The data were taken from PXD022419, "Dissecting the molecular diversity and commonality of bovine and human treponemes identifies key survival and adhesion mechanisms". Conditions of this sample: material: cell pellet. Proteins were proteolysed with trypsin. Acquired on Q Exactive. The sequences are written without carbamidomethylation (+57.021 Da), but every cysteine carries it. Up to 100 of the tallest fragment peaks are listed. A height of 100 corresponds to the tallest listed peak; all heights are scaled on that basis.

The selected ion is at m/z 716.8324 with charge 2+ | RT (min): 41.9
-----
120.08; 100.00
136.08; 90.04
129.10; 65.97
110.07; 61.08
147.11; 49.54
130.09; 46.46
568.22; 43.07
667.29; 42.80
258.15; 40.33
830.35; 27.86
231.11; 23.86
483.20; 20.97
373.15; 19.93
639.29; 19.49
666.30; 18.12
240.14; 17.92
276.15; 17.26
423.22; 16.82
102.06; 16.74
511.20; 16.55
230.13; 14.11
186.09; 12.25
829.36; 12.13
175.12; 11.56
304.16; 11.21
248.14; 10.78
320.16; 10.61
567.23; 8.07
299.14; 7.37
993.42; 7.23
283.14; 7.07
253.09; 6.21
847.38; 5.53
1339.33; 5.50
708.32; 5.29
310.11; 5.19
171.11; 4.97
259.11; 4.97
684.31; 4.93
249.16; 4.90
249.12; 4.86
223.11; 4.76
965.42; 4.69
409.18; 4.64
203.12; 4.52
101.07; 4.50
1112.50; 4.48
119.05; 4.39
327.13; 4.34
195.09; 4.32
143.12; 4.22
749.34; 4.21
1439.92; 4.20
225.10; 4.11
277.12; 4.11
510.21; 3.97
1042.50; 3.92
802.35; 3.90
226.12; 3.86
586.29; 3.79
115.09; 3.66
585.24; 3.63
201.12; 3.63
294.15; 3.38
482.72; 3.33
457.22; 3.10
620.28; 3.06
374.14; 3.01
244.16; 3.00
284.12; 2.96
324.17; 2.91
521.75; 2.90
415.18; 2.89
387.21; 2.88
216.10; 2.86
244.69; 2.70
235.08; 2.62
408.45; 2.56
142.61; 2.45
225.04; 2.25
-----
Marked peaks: a1 101.07; immonium E 102.06; immonium H 110.07; immonium F 120.08; y1-H2O 129.10; y1-NH3 130.09; immonium Y 136.08; y1 147.11; int(HG) 195.09; int(DH-CO) 225.10; a2 248.14; int(FE-CO) 249.12; int(DH) 253.09; y2-H2O 258.15; b2-NH3 259.11; y2 276.15; int(FE) 277.12; b5-H2O++ 284.12; int(HGV) 294.15; int(YY-CO) 299.14; int(DHG) 310.11; int(GVY) 320.16; int(YY) 327.13; b3-H2O 373.15; b3-NH3 374.14; int(DHGV) 409.18; b7-H2O++ 415.18; y3 423.22; int(HGVY) 457.22; b4-H2O 510.21; b4-NH3 511.20; y8++ 521.75; b5-H2O 567.23; b5-NH3 568.22; b5 585.24; y4 586.29; b6-H2O 666.30; b6-NH3 667.29; b6 684.31; precursor-NH3++ 708.32; y5 749.34; b7-H2O 829.36; b7-NH3 830.35; b7 847.38; b8-NH3 993.42; y8 1042.50
Rank 1: QFDHGVYYFEK
Confidence: secure
Also possible: none
Modifications: none
Chemical formula: C69H89N15O19
Calculated mass: 1431.6459 Da
Error: +3.0 ppm
Bonds covered: 7 of 10
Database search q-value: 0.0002
Protein: Tetratricopeptide repeat protein (HMPREF9195_00105, A0AA87NNY9)
Precursor neutral mass: 1431.650 Da
Stretches of unproven order: Q1-D3, H4-G5